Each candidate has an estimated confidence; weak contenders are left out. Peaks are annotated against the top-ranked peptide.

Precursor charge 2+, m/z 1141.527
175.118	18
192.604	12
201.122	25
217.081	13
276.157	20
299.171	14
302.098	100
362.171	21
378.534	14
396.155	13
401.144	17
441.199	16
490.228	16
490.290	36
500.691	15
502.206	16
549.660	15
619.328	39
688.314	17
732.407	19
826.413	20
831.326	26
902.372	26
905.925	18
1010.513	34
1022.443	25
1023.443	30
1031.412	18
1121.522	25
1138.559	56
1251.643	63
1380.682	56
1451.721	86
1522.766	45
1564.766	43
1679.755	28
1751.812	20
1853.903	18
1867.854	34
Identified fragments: y2 +EK 276.157; y4 +TL 490.290; y5 +E 619.328; y6 +I 732.407; y8 +DY 1010.513; y9 +Q 1138.559; y10 +I 1251.643; y11 +E 1380.682; y12 +A 1451.721; y13 +A 1522.766; y14(2+) +E 826.413; y16 +SE 1867.854; b3 +DAD 302.098; b5 +IS 502.206; b8 +EEA 831.326; b9 +A 902.372; b10 +E 1031.412; y9-NH3 1121.522; internal IS 201.122; internal SE 217.081
Candidate peptides:
- DADISEEAAEIQDYIETLEK 0.99
Modifications: none | Formula: C97H152N22O41 | Calculated monoisotopic mass: 2281.0485 Da | Matched intensity: 67% | Backbone bonds with an ion: 14 of 19 | Neutral mass: 2281.039 Da | Stretches of unproven order: D1-D3, D13-Y14, T17-L18, E19-K20

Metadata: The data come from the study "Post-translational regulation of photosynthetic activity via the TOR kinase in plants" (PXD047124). The biological source of the sample is Nicotiana benthamiana. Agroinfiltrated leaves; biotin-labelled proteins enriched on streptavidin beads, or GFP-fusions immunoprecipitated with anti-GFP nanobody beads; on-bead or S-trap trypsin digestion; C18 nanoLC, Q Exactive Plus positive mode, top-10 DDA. The protease here was trypsin. Tandem mass spectra were obtained by HCD.